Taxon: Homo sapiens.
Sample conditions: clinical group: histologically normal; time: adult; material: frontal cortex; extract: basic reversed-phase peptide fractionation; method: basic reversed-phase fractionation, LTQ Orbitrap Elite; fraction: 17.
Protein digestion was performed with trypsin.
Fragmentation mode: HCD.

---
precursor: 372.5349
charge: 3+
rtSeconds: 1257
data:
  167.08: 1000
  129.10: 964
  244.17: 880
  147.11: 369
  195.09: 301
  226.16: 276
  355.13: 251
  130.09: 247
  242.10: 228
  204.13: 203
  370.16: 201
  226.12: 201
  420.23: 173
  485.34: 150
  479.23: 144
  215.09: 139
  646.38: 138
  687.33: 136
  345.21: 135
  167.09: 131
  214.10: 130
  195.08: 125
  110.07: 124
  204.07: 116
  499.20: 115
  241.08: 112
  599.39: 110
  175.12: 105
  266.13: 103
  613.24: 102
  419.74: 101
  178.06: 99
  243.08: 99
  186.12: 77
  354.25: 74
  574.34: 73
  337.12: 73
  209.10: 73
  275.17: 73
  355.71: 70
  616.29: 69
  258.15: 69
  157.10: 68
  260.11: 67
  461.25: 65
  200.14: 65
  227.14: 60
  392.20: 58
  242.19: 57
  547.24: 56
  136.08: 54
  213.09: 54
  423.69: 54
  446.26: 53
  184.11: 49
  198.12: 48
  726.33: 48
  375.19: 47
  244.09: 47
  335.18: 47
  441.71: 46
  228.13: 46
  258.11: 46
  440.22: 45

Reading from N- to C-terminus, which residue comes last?
Lysine (K)

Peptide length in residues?
It has 9 residues.

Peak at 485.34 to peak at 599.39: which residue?
Peak-to-peak difference 114.05; matches asparagine (N), residue mass 114.04.

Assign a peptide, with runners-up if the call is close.
  QMQENLKPK (very strong)

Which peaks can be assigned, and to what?
147.11  y1
244.17  y2
485.34  y4
599.39  y5
260.11  b2
129.10  y1-18
130.09  y1-17
226.16  y2-18
227.14  y2-17
354.25  y3-18
355.71  y6-18(2+)
419.74  y7-18(2+)
420.23  y7-17(2+)
242.10  b2-18
243.08  b2-17
370.16  b3-18
499.20  b4-18
613.24  b5-18
726.33  b6-18

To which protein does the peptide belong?
Protein-tyrosine kinase 2-beta (PTK2B, Q14289), residues 217 to 225.

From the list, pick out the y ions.
y1, y2, y4 and y5.

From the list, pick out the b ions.
b2.

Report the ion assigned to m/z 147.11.
mz=147.11; ion=y1; description=the last residue (K), charge 1+